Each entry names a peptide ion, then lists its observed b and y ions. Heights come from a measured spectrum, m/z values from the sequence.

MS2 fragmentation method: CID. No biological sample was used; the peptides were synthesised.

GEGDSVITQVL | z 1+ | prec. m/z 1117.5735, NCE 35
359.1198|3% (b(4)), 359.2289|3% (y(3)), 446.1518|1% (b(5))
460.2766|5% (y(4)), 545.2202|3% (b(6)), 573.3607|6% (y(5))
658.3043|13% (b(7)), 672.4291|1% (y(6)), 759.3519|9% (b(8))
759.4611|9% (y(7)), 887.4105|24% (b(9)), 931.5095|3% (y(9))
986.4789|100% (b(10))

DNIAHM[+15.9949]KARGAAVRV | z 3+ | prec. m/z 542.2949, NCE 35
187.1315|1% (y(3)++), 222.6501|1% (y(4)++), 230.0771|42% (b(2))
258.1686|1% (y(5)++), 274.1874|1% (y(2)), 276.1323|1% (b(5)++)
343.1612|17% (b(3)), 349.6500|1% (b(6)++), 364.7299|5% (y(7)++)
373.2558|1% (y(3)), 400.2485|9% (y(8)++), 414.1983|8% (b(4))
444.2929|8% (y(4)), 449.2160|3% (b(8)++), 464.2960|17% (y(9)++)
515.3300|100% (y(5)), 527.2665|15% (b(9)++), 537.8137|1% (y(10)++)
551.2573|3% (b(5)), 555.7773|1% (b(10)++), 572.3515|13% (y(6))
591.2958|2% (b(11)++), 606.3431|64% (y(11)++), 641.8617|94% (y(12)++)
676.3486|3% (b(13)++), 698.2927|33% (b(6)), 698.4037|33% (y(13)++)
728.4526|1% (y(7)), 754.3992|5% (b(14)++), 799.4897|1% (y(8))
826.3876|2% (b(7)), 897.4247|1% (b(8)), 927.5847|1% (y(9))

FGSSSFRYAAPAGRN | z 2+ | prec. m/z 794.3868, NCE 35
289.1619|1% (y(2)), 292.1292|1% (b(3)), 346.1833|1% (y(3))
379.1612|1% (b(4)), 385.1850|1% (b(7)++), 410.2090|1% (y(8)++)
417.2205|1% (y(4)), 466.1932|1% (b(5)), 488.2596|1% (y(9)++)
502.2352|1% (b(9)++), 514.2732|17% (y(5)), 537.7538|1% (b(10)++)
561.7938|3% (y(10)++), 585.3104|11% (y(6)), 586.2802|4% (b(11)++)
605.3098|4% (y(11)++), 613.2617|2% (b(6)), 621.7988|1% (b(12)++)
648.8258|3% (y(12)++), 650.3094|4% (b(13)++), 656.3475|10% (y(7))
692.3419|4% (y(13)++), 720.8525|6% (y(14)++), 728.3600|100% (b(14)++)
769.3628|17% (b(7)), 819.4108|18% (y(8)), 932.4261|5% (b(8))
975.5119|5% (y(9)), 1003.4632|13% (b(9)), 1074.5004|51% (b(10))
1122.5803|1% (y(10)), 1171.5531|1% (b(11)), 1242.5902|8% (b(12))
1296.6444|1% (y(12)), 1299.6117|6% (b(13))

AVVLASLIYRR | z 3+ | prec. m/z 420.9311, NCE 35
166.1137|1% (y(2)++), 171.1128|7% (b(2)), 175.1190|1% (y(1))
247.6453|1% (y(3)++), 270.1812|3% (b(3)), 304.1874|1% (y(4)++)
331.2201|1% (y(2)), 360.7294|1% (y(5)++), 383.2653|1% (b(4))
404.2454|2% (y(6)++), 439.7640|6% (y(7)++), 454.3024|1% (b(5))
494.2834|1% (y(3)), 496.3060|19% (y(8)++), 541.3344|1% (b(6))
543.8372|1% (b(10)++), 545.8402|100% (y(9)++), 595.3744|1% (y(10)++)
607.3674|1% (y(4)), 654.4185|1% (b(7)), 720.4515|1% (y(5))
767.5026|1% (b(8)), 878.5207|1% (y(7))

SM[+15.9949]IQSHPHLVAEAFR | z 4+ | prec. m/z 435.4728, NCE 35
161.5973|1% (y(2)++), 175.1190|5% (y(1)), 197.1159|2% (y(3)++)
235.0747|9% (b(2)), 261.6372|1% (y(4)++), 297.1557|11% (y(5)++)
312.1448|1% (b(8)+++), 322.1874|12% (y(2)), 346.6899|4% (y(6)++)
347.1943|4% (y(9)+++), 348.1588|2% (b(3)), 349.8395|13% (b(9)+++)
350.6578|4% (b(6)++), 382.8623|43% (b(10)+++), 393.2245|33% (y(3))
399.1842|1% (b(7)++), 403.2320|3% (y(7)++), 421.8913|3% (y(11)+++)
449.5556|13% (b(12)+++), 464.5775|3% (y(12)+++), 467.7136|24% (b(8)++)
471.7614|1% (y(8)++), 473.2346|4% (b(13)+++), 476.2173|1% (b(4))
502.2722|100% (y(13)+++), 520.2878|11% (y(9)++), 522.2574|26% (b(14)+++)
522.2671|26% (y(4)), 524.2557|45% (b(9)++), 551.2839|10% (y(14)+++)
563.2494|1% (b(5)), 573.7899|35% (b(10)++), 588.8173|1% (y(10)++)
593.3042|60% (y(5)), 609.3084|23% (b(11)++), 632.3333|4% (y(11)++)
673.8297|15% (b(12)++), 692.3726|4% (y(6)), 696.3625|1% (y(12)++)
700.3083|3% (b(6)), 709.3483|2% (b(13)++), 797.3610|1% (b(7))
805.4567|1% (y(7)), 826.4223|1% (y(14)++), 934.4200|1% (b(8))
942.5156|1% (y(8)), 1039.5684|1% (y(9)), 1047.5040|1% (b(9))
1146.5724|1% (b(10))

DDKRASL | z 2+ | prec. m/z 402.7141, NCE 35
132.1019|54% (y(1)), 219.1339|8% (y(2)), 231.0612|5% (b(2))
258.1323|4% (b(4)++), 290.1711|13% (y(3)), 293.6508|8% (b(5)++)
337.1668|57% (b(6)++), 345.2007|100% (y(6)++), 359.1561|38% (b(3))
446.2722|24% (y(4)), 515.2573|7% (b(4)), 574.3671|11% (y(5))
586.2944|5% (b(5)), 673.3264|75% (b(6)), 689.3940|4% (y(6))

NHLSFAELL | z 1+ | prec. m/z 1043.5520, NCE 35
365.1932|5% (b(3)), 445.2657|1% (y(4)), 452.2252|3% (b(4))
592.3341|1% (y(5)), 599.2936|1% (b(5)), 670.3307|14% (b(6))
679.3661|1% (y(6)), 792.4502|2% (y(7)), 799.3734|44% (b(7))
912.4574|100% (b(8))

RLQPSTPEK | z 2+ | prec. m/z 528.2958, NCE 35
147.1128|1% (y(1)), 237.6316|1% (y(4)++), 248.1555|1% (b(4)++)
270.1924|2% (b(2)), 276.1554|3% (y(2)), 291.6715|1% (b(5)++)
342.1954|1% (b(6)++), 373.2082|67% (y(3)), 390.7218|1% (b(7)++)
398.2510|40% (b(3)), 450.2453|1% (y(8)++), 455.2431|1% (b(8)++)
474.2558|6% (y(4)), 495.3038|3% (b(4)), 561.2878|2% (y(5))
582.3358|10% (b(5)), 658.3406|24% (y(6)), 683.3835|100% (b(6))
780.4363|1% (b(7)), 786.3992|1% (y(7)), 899.4833|3% (y(8))
909.4789|54% (b(8))

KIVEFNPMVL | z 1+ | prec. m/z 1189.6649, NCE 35
341.2547|1% (b(3)), 362.2108|1% (y(3)), 459.2636|2% (y(4))
470.2973|2% (b(4)), 573.3065|2% (y(5)), 617.3657|6% (b(5))
720.3749|1% (y(6)), 731.4086|15% (b(6)), 828.4614|3% (b(7))
849.4175|1% (y(7)), 948.4859|1% (y(8)), 959.5019|12% (b(8))
1058.5703|100% (b(9)), 1061.5699|1% (y(9))